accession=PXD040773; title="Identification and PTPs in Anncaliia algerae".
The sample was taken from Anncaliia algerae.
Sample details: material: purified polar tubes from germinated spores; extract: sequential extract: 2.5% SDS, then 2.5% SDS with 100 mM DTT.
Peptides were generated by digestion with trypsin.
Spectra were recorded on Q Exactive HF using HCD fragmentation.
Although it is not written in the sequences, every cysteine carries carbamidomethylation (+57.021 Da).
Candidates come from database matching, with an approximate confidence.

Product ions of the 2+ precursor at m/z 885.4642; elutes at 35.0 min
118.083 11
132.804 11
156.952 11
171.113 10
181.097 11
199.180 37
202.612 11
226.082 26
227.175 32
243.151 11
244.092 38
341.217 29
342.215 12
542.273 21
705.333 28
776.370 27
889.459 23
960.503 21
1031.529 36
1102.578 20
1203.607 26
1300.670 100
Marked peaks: y4 at 542.273; y5 at 705.333; y6 at 776.370; y7 at 889.459; y8 at 960.503; y9 at 1031.529; y10 at 1102.578; y11 at 1203.607; y12 at 1300.670; b2 at 227.175; b3 at 341.217; a2 at 199.180; internal-NE-H2O at 226.082; internal-NE at 244.092
Proposed peptide: LLNEPTAAALAYGFYR (secure, 99%)
Modified residues: none | Chemical formula: C83H124N20O23 | Monoisotopic mass: 1768.9148 Da | Cleavages seen: 11 of 15 | From protein: Hsp70-like protein (H312_02450, A0A059EYP3) | Taxon: Anncaliia algerae | Neutral mass: 1768.914 Da | Residues the ladder does not order: G13-R16